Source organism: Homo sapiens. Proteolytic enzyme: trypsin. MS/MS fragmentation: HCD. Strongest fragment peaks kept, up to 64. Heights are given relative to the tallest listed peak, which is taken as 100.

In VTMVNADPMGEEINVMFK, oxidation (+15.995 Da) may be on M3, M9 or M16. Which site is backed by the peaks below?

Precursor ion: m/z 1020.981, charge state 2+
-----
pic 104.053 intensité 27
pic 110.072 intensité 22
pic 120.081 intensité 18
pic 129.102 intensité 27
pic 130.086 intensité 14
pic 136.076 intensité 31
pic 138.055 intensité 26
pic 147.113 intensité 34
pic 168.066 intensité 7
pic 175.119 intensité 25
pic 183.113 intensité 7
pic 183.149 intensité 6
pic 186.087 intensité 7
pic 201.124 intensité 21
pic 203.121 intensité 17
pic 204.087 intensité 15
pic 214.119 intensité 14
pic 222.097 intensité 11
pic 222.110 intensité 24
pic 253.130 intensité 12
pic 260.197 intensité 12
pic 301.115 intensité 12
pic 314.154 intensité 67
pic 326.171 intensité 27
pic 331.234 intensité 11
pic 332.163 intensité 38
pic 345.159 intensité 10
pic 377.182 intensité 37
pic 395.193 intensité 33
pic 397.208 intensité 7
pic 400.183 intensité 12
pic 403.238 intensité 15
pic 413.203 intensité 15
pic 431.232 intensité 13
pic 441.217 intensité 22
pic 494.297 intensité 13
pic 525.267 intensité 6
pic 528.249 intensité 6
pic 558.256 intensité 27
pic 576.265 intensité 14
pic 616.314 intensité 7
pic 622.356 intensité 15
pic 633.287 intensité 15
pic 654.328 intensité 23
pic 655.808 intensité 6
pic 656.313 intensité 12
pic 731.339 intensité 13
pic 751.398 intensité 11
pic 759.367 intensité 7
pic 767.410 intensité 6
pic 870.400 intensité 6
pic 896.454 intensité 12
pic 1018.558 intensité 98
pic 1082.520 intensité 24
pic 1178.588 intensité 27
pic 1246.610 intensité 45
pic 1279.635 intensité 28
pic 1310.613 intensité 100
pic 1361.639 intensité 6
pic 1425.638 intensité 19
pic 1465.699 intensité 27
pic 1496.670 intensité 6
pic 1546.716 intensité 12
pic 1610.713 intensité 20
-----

The answer is M16, corresponding to VTMVNADPMGEEINVM(ox)FK. There is a fit between y3 at 441.217, y5 at 654.328 and y9 at 1082.520 and M16, and none between y3 at 441.217, y5 at 654.328 and y9 at 1082.520 and M9. Take b3 at 332.163, y9 at 1082.520 and y11 at 1310.613: this evidence fits M16 and not M3.

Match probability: 0.99
Fragment assignments: 104.053 Imm-M, 120.081 Imm-F, 129.102 y1-H2O, 130.086 y1-NH3, 147.113 y1, 183.113 b2-H2O, 201.124 b2, 301.115 int. NAD, 314.154 b3-H2O, 332.163 b3, 345.159 int. MVN, 400.183 int. VNAD, 403.238 a4, 431.232 b4, 441.217 y3, 528.249 b5-NH3, 616.314 b6, 654.328 y5, 655.808 y11²⁺, 731.339 b7, 767.410 y6, 896.454 y7, 1082.520 y9, 1246.610 y11-CH4SO, 1310.613 y11, 1361.639 y12-CH4SO, 1425.638 y12, 1496.670 y13, 1546.716 y14-CH4SO, 1610.713 y14